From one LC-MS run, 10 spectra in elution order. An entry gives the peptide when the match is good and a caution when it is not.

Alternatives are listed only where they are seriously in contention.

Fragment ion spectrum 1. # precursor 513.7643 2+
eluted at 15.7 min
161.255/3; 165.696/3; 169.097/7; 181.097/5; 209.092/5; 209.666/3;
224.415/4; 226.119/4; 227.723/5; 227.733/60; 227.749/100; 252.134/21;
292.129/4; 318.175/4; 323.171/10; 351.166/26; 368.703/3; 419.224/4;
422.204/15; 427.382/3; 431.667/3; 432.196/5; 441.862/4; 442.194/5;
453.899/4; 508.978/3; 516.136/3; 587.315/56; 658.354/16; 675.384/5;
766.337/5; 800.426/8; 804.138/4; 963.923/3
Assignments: {"318.175": "y3", "419.224": "y4", "587.315": "y6", "658.354": "y7", "800.426": "y9", "209.092": "b2-H2O", "351.166": "b4-H2O", "422.204": "b5-H2O"}
Putative IDs: {"EPAAAPATGNK": "almost certain"}
Explained intensity: 33% | Order taken from the database: E1-P2, P6-A7, G9-K11

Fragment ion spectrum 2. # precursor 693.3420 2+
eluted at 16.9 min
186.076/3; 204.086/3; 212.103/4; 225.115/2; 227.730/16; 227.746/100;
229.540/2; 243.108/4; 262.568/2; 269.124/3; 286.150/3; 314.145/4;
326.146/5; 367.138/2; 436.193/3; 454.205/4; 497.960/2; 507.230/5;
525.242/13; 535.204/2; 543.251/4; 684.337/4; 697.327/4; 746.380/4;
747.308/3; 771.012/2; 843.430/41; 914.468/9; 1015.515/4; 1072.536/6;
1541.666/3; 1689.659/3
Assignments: {"746.380": "y10", "843.430": "y11", "914.468": "y12", "1015.515": "y13", "1072.536": "y14", "243.108": "b4", "314.145": "b5", "543.251": "b8", "697.327": "b10", "454.205": "b7-H2O", "525.242": "b8-H2O", "286.150": "a5", "684.337": "prec-H2O^2", "212.103": "PGG internal", "269.124": "PGGG internal", "326.146": "PGGGG internal"}
Putative IDs: {"GAGGAGTAPGGGGSGGVAK": "highly likely"}
Explained intensity: 43% | Order taken from the database: G1-G4, G11-K19

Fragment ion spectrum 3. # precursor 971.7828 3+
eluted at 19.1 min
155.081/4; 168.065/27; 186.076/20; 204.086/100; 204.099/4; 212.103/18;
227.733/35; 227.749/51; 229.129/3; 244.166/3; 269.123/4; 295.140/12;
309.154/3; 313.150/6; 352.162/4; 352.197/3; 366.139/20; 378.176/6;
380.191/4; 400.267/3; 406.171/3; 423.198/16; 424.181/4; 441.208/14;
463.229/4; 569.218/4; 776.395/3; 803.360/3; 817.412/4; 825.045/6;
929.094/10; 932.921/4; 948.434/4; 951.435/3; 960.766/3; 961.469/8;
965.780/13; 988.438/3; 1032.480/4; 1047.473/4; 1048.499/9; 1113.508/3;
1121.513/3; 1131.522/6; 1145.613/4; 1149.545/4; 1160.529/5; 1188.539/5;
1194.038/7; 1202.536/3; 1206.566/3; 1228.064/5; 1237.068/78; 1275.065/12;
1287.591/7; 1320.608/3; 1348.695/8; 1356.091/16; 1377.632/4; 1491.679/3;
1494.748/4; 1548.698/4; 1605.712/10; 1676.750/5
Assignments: {"244.166": "y2", "400.267": "y3", "817.412": "y8", "961.469": "y10", "1048.499": "y11", "1149.545": "y12", "1206.566": "y13", "1320.608": "y15", "1377.632": "y16", "1491.679": "y18", "1548.698": "y19", "1605.712": "y20", "803.360": "y20^2", "1676.750": "y21", "932.921": "y23^2", "1047.473": "y25^2", "1131.522": "y27^2", "1188.539": "y29^2", "1237.068": "y30^2", "1287.591": "y31^2", "929.094": "y33^3", "441.208": "b5", "988.438": "y24-NH3^2", "1228.064": "y30-H2O^2", "423.198": "b5-H2O", "424.181": "b5-NH3", "1032.480": "b12-NH3", "965.780": "prec-H2O^3", "212.103": "PGG internal", "269.123": "GPN internal", "295.140": "PNT-H2O internal", "309.154": "PGGP internal", "313.150": "PNT internal", "380.191": "PGGPA internal"}
Putative IDs: {"AGPNTPGGPATQSTAGGGGGGGGTSGSGSSGERPK": "almost certain"}
Explained intensity: 44% | Order taken from the database: A1-G2, P3-N4, P9-A10, T11-Q12, S13-T14, G26-S27, G28-E32, P34-K35

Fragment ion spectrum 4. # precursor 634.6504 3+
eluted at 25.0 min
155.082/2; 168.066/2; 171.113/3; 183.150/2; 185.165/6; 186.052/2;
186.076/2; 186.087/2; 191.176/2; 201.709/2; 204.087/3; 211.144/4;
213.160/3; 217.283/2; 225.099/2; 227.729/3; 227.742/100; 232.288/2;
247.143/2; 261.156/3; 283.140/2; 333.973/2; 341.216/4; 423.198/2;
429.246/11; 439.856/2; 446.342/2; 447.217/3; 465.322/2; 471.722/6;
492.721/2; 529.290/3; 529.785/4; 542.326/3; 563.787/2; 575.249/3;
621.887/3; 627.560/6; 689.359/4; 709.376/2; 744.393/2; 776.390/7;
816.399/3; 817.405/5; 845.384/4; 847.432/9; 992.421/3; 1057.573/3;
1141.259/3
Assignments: {"261.156": "y2", "689.359": "y6", "776.390": "y7", "847.432": "y8", "1057.573": "y10", "529.290": "y10^2", "213.160": "b2", "341.216": "b3", "845.384": "b7", "185.165": "a2"}
Putative IDs: {"IVQTC[+57.0215]NEPLASTNNVNK": "highly likely"}
Explained intensity: 18% | Order taken from the database: I1-V2, T4-E7, P8-L9, T12-V15, N16-K17

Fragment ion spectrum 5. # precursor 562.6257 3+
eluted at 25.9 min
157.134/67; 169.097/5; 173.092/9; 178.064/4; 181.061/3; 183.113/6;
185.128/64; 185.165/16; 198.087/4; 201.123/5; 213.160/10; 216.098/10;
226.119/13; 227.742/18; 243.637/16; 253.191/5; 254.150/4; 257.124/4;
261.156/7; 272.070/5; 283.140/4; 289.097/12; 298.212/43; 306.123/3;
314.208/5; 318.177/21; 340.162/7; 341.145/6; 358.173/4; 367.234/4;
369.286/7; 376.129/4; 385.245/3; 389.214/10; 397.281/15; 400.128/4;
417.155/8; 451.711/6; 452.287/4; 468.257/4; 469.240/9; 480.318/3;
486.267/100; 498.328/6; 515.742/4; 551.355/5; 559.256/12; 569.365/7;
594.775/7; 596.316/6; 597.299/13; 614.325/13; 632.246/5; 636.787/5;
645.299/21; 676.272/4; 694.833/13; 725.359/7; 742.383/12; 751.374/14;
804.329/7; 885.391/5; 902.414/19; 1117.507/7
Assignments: {"261.156": "y2", "318.177": "y3", "389.214": "y4", "486.267": "y5", "243.637": "y5^2", "614.325": "y6", "742.383": "y7", "902.414": "y8", "451.711": "y8^2", "515.742": "y9^2", "1117.507": "y10", "559.256": "y10^2", "594.775": "y11^2", "645.299": "y12^2", "694.833": "y13^2", "751.374": "y14^2", "185.128": "b2", "298.212": "b3", "397.281": "b4", "498.328": "b5", "569.365": "b6", "469.240": "y5-NH3", "597.299": "y6-NH3", "725.359": "y7-NH3", "885.391": "y8-NH3", "636.787": "y12-NH3^2", "480.318": "b5-H2O", "551.355": "b6-H2O", "157.134": "a2", "369.286": "a4", "169.097": "PA internal", "173.092": "TA internal", "183.113": "VT-H2O internal", "185.165": "LV-CO internal", "198.087": "SQ-H2O internal", "201.123": "VT internal", "213.160": "LV internal", "216.098": "SQ internal", "226.119": "QP internal", "257.124": "QQ internal", "289.097": "QC[+57.0215] internal", "314.208": "LVT internal", "340.162": "PAGN internal", "376.129": "SQC[+57.0215] internal", "385.245": "LVTA internal", "417.155": "QC[+57.0215]Q internal"}
Putative IDs: {"ALLVTASQC[+57.0215]QQPAGNK": "almost certain"}
Explained intensity: 88% | Order taken from the database: A1-L2, N15-K16

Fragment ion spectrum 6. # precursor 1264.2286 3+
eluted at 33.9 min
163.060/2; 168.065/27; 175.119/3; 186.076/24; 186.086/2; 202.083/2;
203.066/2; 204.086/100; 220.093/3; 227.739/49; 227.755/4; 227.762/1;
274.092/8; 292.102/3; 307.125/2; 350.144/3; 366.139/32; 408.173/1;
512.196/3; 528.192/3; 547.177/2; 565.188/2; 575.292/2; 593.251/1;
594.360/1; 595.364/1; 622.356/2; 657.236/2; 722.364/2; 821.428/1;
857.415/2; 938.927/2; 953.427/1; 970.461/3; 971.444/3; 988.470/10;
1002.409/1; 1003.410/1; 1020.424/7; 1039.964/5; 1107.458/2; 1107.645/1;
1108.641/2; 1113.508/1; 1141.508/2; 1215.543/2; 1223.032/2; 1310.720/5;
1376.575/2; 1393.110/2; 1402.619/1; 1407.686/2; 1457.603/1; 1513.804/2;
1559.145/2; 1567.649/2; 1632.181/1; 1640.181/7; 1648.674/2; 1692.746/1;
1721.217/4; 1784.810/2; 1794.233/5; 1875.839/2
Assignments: {"220.093": "y2", "307.125": "y3", "408.173": "y4", "593.251": "y6", "1020.424": "y10", "1107.458": "y11", "988.470": "b10", "202.083": "y2-H2O", "203.066": "y2-NH3", "1002.409": "y10-H2O", "970.461": "b10-H2O", "971.444": "b10-NH3", "1003.410": "y10-H2O+i"}
Putative IDs: {"SLTGQNTATNPPGLTGVGFSSSSSSSSSSSPSNENATSNS": "about even"}

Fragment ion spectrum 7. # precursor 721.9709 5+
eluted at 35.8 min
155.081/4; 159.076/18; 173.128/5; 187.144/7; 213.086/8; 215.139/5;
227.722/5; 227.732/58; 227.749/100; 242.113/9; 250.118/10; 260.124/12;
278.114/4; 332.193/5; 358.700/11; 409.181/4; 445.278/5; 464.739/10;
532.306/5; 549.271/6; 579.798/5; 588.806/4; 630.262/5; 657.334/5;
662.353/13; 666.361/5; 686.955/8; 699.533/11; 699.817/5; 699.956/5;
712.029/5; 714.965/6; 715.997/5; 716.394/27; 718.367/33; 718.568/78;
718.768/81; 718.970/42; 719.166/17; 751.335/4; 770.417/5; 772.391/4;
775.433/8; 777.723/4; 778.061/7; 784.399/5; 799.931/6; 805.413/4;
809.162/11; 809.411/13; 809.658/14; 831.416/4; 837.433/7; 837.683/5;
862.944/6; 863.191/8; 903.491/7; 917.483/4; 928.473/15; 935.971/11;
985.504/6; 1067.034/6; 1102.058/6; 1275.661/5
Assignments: {"332.193": "y3", "445.278": "y4", "532.306": "y5", "716.394": "y7", "358.700": "y7^2", "831.416": "y8", "928.473": "y9", "464.739": "y9^2", "1102.058": "y20^2", "777.723": "y21^3", "159.076": "b2", "260.124": "b3", "588.806": "b11^2", "1275.661": "b12", "242.113": "b3-H2O", "579.798": "b11-H2O^2", "718.367": "prec-H2O^5", "718.568": "prec-NH3^5", "409.181": "GDVH internal", "718.768": "prec-NH3^5+i", "718.970": "prec-NH3^5+2i", "719.166": "prec-NH3^5+3i", "778.061": "y21^3+i"}
Putative IDs: {"TGTLTTNRMTVVQAYVGDVHYKEIPDPSSINAK": "highly likely"}
Explained intensity: 49% | Order taken from the database: T1-G2, L4-V11, A14-I24, P27-S28, N31-K33

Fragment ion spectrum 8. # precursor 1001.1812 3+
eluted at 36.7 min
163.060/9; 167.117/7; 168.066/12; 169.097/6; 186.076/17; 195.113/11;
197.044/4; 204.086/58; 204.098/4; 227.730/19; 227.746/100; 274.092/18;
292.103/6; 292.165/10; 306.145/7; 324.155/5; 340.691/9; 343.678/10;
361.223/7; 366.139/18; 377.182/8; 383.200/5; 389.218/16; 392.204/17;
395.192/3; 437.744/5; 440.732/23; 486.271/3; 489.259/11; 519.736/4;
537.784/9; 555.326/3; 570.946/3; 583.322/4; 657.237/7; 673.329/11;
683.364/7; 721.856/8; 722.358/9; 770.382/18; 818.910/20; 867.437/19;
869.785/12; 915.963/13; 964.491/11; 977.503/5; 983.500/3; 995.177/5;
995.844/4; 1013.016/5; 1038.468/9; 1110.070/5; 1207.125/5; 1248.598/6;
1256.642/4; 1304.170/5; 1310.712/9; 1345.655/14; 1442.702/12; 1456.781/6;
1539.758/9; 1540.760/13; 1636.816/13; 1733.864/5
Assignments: {"1038.468": "y9", "519.736": "y9^2", "1248.598": "y11", "1345.655": "y12", "673.329": "y12^2", "1442.702": "y13", "721.856": "y13^2", "1539.758": "y14", "770.382": "y14^2", "1636.816": "y15", "818.910": "y15^2", "1733.864": "y16", "867.437": "y16^2", "915.963": "y17^2", "964.491": "y18^2", "1013.016": "y19^2", "1110.070": "y21^2", "1207.125": "y23^2", "1304.170": "y25^2", "324.155": "b3", "395.192": "b4", "977.503": "b10", "306.145": "b3-H2O", "377.182": "b4-H2O", "995.177": "prec-H2O^3", "292.165": "PPP internal", "389.218": "PPPP internal", "486.271": "PPPPP internal", "583.322": "PPPPPP internal", "722.358": "y13^2+i", "1540.760": "y14+i"}
Putative IDs: {"EPPAPPPPPPPPPPPPPPPLPTYASC[+57.0215]SPR": "almost certain"}
Explained intensity: 39% | Order taken from the database: E1-P3, P19-L20, P21-R29

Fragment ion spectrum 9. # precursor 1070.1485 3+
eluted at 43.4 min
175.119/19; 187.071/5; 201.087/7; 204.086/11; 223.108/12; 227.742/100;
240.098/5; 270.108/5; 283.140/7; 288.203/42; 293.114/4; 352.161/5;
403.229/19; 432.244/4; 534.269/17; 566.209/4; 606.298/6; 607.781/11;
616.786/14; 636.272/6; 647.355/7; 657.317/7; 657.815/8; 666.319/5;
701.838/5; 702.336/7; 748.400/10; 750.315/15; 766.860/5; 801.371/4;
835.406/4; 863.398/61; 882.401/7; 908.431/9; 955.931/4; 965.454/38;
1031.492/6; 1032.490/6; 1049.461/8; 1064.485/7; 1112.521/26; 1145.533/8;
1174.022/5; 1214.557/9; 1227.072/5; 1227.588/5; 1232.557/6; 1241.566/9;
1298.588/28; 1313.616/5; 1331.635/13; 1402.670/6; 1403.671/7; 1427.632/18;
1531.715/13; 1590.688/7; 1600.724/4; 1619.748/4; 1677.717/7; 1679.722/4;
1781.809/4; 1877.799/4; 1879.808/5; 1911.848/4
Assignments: {"175.119": "y1", "288.203": "y2", "403.229": "y3", "534.269": "y4", "647.355": "y5", "748.400": "y6", "908.431": "y7", "965.454": "y8", "1112.521": "y9", "1241.566": "y10", "1298.588": "y11", "1427.632": "y12", "1590.688": "y13", "1677.717": "y14", "1877.799": "y16", "636.272": "b6", "750.315": "b7", "863.398": "b8", "1031.492": "b10", "1145.533": "b11", "1232.557": "b12", "616.786": "b12^2", "1331.635": "b13", "666.319": "b13^2", "1402.670": "b14", "701.838": "b14^2", "1531.715": "b15", "1781.809": "b17", "955.931": "b18^2", "240.098": "b2-H2O", "1214.557": "b12-H2O", "607.781": "b12-H2O^2", "1313.616": "b13-H2O", "657.317": "b13-H2O^2", "1600.724": "b16-H2O", "801.371": "b16-NH3^2", "882.401": "b17-H2O^2", "835.406": "a8", "187.071": "EG internal", "201.087": "AE internal", "283.140": "PAN internal", "293.114": "YE internal", "606.298": "PSGHNL internal", "657.815": "b13-H2O^2+i", "702.336": "b14^2+i", "1032.490": "b10+i", "1403.671": "b14+i"}
Putative IDs: {"[+42.0106]-TNPSGHNLPANSVAESYEGEFGC[+57.0215]TLMDLR": "almost certain"}
Explained intensity: 74% | Order taken from the database: T1-H6, P9-A10

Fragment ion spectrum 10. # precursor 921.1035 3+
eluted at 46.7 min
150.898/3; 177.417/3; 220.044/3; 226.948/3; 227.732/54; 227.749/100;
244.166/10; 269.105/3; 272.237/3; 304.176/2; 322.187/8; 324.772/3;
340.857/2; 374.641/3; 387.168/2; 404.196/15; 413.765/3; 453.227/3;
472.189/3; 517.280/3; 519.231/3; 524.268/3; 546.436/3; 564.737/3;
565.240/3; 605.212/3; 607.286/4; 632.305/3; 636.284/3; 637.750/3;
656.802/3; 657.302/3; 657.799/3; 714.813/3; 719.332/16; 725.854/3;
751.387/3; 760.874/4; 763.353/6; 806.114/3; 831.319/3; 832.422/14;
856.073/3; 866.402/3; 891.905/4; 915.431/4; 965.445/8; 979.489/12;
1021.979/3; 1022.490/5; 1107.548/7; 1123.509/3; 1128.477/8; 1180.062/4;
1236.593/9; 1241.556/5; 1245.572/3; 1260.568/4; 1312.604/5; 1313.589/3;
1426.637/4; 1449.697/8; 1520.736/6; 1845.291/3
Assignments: {"244.166": "y2", "404.196": "y3", "517.280": "y4", "632.305": "y5", "719.332": "y6", "832.422": "y7", "979.489": "y8", "1107.548": "y9", "1236.593": "y10", "1449.697": "y13", "1520.736": "y14", "760.874": "y14^2", "322.187": "b3", "453.227": "b4", "524.268": "b5", "751.387": "b7", "1128.477": "b10", "564.737": "b10^2", "1241.556": "b11", "1312.604": "b12", "656.802": "b12^2", "1426.637": "b14", "763.353": "b15^2", "891.905": "b17^2", "965.445": "b18^2", "1021.979": "b19^2", "387.168": "y3-NH3", "304.176": "b3-H2O", "915.431": "prec-NH3^3", "269.105": "HM internal", "565.240": "b10^2+i", "657.302": "b12^2+i", "657.799": "b12^2+2i", "1022.490": "b19^2+i"}
Putative IDs: {"AIHMALNC[+57.0215]C[+57.0215]GIAGGVEQFISDIC[+57.0215]PK": "almost certain"}
Explained intensity: 46% | Order taken from the database: A1-H3, L6-N7, C8-G10, P24-K25

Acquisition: Digestion: trypsin. MS2 fragmentation method: HCD.